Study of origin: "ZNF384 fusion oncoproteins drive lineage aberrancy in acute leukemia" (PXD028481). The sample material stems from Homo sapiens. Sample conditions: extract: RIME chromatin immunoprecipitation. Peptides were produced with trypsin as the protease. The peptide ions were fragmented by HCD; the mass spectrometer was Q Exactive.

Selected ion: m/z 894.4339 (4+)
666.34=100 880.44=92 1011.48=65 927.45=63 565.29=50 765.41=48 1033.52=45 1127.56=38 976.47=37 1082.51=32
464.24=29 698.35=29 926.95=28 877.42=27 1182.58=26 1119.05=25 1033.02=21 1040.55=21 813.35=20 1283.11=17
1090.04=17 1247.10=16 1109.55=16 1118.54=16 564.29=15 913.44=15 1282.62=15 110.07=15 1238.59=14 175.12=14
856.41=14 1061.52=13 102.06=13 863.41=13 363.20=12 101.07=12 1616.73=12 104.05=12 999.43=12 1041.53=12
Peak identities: 101.07 is Imm-Q; 102.06 is Imm-E; 104.05 is Imm-M; 110.07 is Imm-H; 175.12 is y_1+; 363.20 is y_3+; 464.24 is y_4+; 564.29 is b_11++; 565.29 is y_5+; 666.34 is y_6+; 698.35 is b_6+; 765.41 is y_7+; 856.41 is b_8+; 863.41 is y_8-NH3+; 877.42 is b_16++; 880.44 is y_8+; 926.95 is b_17++; 927.45 is b_9+; 976.47 is b_18++; 1011.48 is y_9+; 1033.02 is b_19++; 1033.52 is b_19++ isotope; 1040.55 is b_10+; 1061.52 is b_20++; 1082.51 is y_10+; 1090.04 is b_21++; 1109.55 is b_11-H2O+; 1118.54 is b_22++; 1119.05 is b_22++ isotope; 1127.56 is b_11+; 1182.58 is b_23++; 1238.59 is b_24-NH3++; 1247.10 is b_24++; 1282.62 is b_25++; 1616.73 is b_15+
Top hit: TERPVN[Deamidated]SAALSPNYDHVVLGGGQEAMDVTTTSTR
Conf.: 90%
Other candidates: none
Formula: C149H240N44O56S; Error: +1.7 ppm; Matched intensity: 93%; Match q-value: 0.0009; Organism: Homo sapiens